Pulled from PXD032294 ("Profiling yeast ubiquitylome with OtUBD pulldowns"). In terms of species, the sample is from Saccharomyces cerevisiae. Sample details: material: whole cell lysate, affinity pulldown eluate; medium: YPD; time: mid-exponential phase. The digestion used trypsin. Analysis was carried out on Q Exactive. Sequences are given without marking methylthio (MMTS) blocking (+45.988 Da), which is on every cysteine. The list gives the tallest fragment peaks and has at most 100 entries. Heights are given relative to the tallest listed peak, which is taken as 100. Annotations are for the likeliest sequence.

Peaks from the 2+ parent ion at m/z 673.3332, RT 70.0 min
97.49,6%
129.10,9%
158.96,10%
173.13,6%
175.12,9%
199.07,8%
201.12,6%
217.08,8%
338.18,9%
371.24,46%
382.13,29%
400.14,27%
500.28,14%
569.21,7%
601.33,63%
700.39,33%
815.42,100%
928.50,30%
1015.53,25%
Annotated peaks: 175.12 = y1; 371.24 = y3; 500.28 = y4; 601.33 = y5; 700.39 = y6; 815.42 = y7; 928.50 = y8; 1015.53 = y9; 217.08 = b2; 199.07 = b2-H2O; 400.14 = b4-H2O; 173.13 = int SL-CO; 201.12 = int SL
ID: ESNSLDVTEPVR
Posterior probability: 0.99
Runners-up: -
Chemical formula: C55H92N16O23
Calculated mass: 1344.6521 Da
Cleavages seen: 9 of 11
Protein: Trafficking protein particle complex III-specific subunit 85 (TRS85, P46944)
Location: 503-514
Protein's organism: Saccharomyces cerevisiae
Precursor neutral mass: 1344.652 Da
Order not shown by the fragments: E1-S2, P10-V11